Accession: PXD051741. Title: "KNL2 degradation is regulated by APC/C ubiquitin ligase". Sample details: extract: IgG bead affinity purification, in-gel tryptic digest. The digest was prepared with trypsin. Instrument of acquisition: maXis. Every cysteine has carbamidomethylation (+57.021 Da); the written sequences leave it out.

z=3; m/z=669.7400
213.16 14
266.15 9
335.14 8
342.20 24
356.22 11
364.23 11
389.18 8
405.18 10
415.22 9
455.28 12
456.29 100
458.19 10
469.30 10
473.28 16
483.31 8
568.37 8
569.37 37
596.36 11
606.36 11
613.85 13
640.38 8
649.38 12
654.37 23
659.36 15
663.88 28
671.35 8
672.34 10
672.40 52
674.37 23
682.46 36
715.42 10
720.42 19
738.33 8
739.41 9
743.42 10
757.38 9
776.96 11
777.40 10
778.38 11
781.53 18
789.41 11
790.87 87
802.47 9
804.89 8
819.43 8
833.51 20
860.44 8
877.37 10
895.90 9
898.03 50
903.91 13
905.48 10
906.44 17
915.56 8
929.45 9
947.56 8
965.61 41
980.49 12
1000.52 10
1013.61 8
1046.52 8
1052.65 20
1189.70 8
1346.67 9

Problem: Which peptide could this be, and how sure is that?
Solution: LVELLLHHSPSVLIPALR [0.99]

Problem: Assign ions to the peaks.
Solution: 213.16 is b2; 342.20 is b3; 356.22 is internal-ELL; 364.23 is internal-LLH; 455.28 is b4; 456.29 is y4; 469.30 is internal-ELLL; 483.31 is y9++; 568.37 is b5; 569.37 is y5; 613.85 is b11++; 654.37 is b12-H2O++; 663.88 is y12++; 682.46 is y6; 720.42 is y13++; 776.96 is y14++; 781.53 is y7; 833.51 is y15++; 898.03 is y16++; 947.56 is y17++; 965.61 is y9; 1052.65 is y10; 1189.70 is y11

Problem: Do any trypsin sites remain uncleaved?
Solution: Count: 0.

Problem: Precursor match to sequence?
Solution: A theoretical m/z of 669.7420 puts the error at -2.9 ppm.

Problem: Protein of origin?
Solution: Importin subunit alpha-1 (IMPA1, Q96321), residues 289 to 306.

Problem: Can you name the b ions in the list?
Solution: b2, b3, b4, b5 and b11.